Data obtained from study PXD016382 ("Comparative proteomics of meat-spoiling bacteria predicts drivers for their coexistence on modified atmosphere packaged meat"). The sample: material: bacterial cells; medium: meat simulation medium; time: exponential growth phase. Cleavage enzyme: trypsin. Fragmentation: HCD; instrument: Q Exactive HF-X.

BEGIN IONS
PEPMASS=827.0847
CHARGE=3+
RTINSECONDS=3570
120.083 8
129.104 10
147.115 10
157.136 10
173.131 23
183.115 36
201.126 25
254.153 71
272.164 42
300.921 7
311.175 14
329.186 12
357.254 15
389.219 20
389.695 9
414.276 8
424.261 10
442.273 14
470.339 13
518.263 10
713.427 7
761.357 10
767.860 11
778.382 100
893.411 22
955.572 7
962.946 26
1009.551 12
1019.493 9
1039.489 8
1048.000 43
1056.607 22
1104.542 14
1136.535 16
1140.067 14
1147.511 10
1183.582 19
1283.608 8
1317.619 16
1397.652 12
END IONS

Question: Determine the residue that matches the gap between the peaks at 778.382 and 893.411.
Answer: Between the peaks lies a gap of 115.029, matching aspartate (D), for which the residue mass is 115.027.

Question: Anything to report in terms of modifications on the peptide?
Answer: No.

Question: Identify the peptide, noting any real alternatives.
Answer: ISALGLGFWHNFGSVDPYENQK, probability 0.99

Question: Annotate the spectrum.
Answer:
ion	m/z
immonium F	120.083
y1-H2O	129.104
y1	147.115
a2	173.131
b2-H2O	183.115
b2	201.126
b3-H2O	254.153
b3	272.164
internal SALG	329.186
y3	389.219
y6++	389.695
a5	414.276
b5-H2O	424.261
b5	442.273
y4	518.263
y6-NH3	761.357
y13++	767.860
y6	778.382
y7	893.411
y16++	962.946
y17++	1019.493
y18-NH3++	1039.489
y18++	1048.000
y19++	1104.542
y10	1136.535
y20++	1140.067
y21++	1183.582
y11	1283.608
y12	1397.652

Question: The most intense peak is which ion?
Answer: Peak at m/z 778.382, assigned y6: the last 6 residues (PYENQK), charge 1+.

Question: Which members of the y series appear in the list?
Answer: y1, y3, y4, y6, y7, y10, y11, y12, y13, y16, y17, y18, y19, y20 and y21.

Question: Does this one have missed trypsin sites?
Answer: There are none.